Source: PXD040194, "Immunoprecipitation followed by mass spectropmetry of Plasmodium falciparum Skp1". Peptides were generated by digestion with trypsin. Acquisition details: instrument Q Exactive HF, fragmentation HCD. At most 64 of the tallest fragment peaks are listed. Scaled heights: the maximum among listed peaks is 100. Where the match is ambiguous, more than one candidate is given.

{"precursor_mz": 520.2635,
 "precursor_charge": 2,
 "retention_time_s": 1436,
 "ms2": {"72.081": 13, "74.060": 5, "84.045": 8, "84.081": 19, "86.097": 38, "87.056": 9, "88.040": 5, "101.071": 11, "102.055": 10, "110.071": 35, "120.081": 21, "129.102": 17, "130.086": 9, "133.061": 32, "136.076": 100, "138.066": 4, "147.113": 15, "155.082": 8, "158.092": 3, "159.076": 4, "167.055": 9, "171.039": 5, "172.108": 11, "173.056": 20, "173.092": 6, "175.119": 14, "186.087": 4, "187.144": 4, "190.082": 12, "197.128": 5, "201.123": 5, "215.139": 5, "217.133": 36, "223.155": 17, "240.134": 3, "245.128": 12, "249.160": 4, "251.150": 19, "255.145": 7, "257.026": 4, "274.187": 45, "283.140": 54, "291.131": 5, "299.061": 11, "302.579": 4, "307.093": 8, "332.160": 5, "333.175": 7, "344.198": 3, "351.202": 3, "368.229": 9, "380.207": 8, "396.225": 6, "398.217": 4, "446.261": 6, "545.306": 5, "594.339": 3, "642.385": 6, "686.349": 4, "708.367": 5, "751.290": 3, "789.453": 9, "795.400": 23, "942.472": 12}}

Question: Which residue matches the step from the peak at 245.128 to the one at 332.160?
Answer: Difference 87.032, in line with serine (S) (residue mass 87.032).

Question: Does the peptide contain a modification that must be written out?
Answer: No.

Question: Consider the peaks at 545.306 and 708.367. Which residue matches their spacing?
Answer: Taking the difference yields 163.061, in agreement with tyrosine (Y), residue mass 163.063.

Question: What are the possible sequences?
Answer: PFSYGVDVR
Estimated probability: 0.99

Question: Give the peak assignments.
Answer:
  175.119 y1+
  274.187 y2+
  545.306 y5+
  708.367 y6+
  795.400 y7+
  942.472 y8+
  245.128 b2+
  332.160 b3+
  158.092 y1-NH3+
  217.133 a2+
  72.081 Imm-V
  88.040 Imm-D
  120.081 Imm-F
  136.076 Imm-Y

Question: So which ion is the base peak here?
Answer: The signal at m/z 136.076 is annotated Imm-Y: the immonium ion of tyrosine.